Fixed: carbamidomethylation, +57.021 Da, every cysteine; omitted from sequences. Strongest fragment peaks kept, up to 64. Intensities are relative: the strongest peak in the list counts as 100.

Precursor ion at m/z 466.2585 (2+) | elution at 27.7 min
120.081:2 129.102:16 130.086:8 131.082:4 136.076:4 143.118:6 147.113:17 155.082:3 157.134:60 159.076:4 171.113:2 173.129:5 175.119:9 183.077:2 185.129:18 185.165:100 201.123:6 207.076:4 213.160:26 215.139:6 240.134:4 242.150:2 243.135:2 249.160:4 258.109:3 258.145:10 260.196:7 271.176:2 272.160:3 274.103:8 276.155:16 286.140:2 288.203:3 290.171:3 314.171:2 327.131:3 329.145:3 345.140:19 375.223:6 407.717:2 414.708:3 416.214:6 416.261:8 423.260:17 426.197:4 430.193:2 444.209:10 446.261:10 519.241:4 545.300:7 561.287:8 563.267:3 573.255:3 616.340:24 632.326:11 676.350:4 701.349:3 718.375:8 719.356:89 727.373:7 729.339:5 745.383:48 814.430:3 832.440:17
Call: VLSADAVEK
Confidence: 99%
Formula: C40H70N10O15
Calculated mass: 930.5022 Da
Precursor mass error: +0.3 ppm
Bonds covered: 8 of 8
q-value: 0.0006
Precursor neutral mass: 930.502 Da
Residues the ladder does not order: none
Peak annotations: 185.165 -> a2, 719.356 -> y7, 213.160 -> b2, 345.140 -> int. SADA, 147.113 -> y1, 832.440 -> y8, 276.155 -> y2, 129.102 -> y1-H2O, 632.326 -> y6, 258.145 -> y2-H2O, 446.261 -> y4, 561.287 -> y5, 274.103 -> int. SAD, 130.086 -> y1-NH3, 375.223 -> y3, 201.123 -> int. LS, 143.118 -> int. AV-CO, 173.129 -> int. LS-CO, 131.082 -> int. SA-CO, 159.076 -> int. SA, 272.160 -> int. LSA, 258.109 -> int. ADA, 701.349 -> y7-H2O, 814.430 -> y8-H2O, 407.717 -> y8-H2O(2+), 286.140 -> int. DAV, 171.113 -> int. AV

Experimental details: Recorded for this sample: organism: human gut microbiota; material: fecal microbes (stool). Proteins were cut into peptides with trypsin. Instrument used: Orbitrap Fusion. Fragmentation used: HCD.